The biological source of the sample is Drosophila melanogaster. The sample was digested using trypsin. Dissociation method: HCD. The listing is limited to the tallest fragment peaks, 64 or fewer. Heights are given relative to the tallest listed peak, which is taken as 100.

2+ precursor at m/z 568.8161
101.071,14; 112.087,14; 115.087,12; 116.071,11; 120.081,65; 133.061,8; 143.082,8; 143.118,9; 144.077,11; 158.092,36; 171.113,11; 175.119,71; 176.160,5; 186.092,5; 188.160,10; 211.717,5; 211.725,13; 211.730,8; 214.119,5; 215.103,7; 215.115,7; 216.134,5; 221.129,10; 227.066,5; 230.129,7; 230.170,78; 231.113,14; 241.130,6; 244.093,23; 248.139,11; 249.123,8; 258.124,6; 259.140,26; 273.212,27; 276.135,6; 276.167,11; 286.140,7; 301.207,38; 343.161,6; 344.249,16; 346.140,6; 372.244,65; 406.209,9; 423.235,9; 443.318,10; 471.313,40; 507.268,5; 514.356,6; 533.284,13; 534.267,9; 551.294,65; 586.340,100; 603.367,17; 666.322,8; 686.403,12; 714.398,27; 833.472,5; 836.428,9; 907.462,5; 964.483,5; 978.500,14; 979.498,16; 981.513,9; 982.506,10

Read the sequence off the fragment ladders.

The precursor ion (m/z 568.8161, charge 2+) has a neutral mass of 1135.618 Da.

y ladder (C-terminus first), start = water + proton (19.018):
y1 175.119: +156.101 = R
y2 276.167: +101.048 = T
y3 423.235: +147.068 = F
y4 551.294: +128.059 = Q
y5 666.322: +115.028 = D
y7 836.428: +170.106 = maybe A + V, or G + L/I; order not shown
The last y ion falls 300.20 short of MH+, which corresponds to A with the terminal +229.16

From a start of one proton (1.007), the b ions read from the N-terminal end:
b1 301.207: +300.200 = A with the terminal +229.16
b2 372.244: +71.037 = A
b3 471.313: +99.069 = V
b4 586.340: +115.027 = D
b5 714.398: +128.058 = Q
MH+ less water exceeds the last b ion by 404.22, corresponding to residues not identified by this step

Spectrum assigned to [+229.1629]-AAVDQFTR (calc. 1135.619 Da).

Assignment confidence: 99%
Assignments: b4 586.340 | cleaved tag 230.170 | y1 175.119 | b2 372.244 | immonium F 120.081 | y4 551.294 | b3 471.313 | b1 301.207 | y1-NH3 158.092 | a1 273.212 | b5 714.398 | y2-NH3 259.140 | internal DQ 244.093 | a2 344.249 | immonium R-NH3 112.087 | internal FT-H2O 231.113 | immonium Q 101.071 | y4-H2O 533.284 | a5 686.403 | internal AV 171.113 | internal QF-CO 248.139 | y2 276.167 | a3 443.318 | internal FT-CO 221.129 | internal AV-CO 143.118 | y3-NH3 406.209 | y7 836.428 | y3 423.235 | y4-NH3 534.267 | internal FT 249.123 | y5 666.322 | internal AVD 286.140 | internal VD 215.103 | internal VDQ 343.161 | internal QF 276.135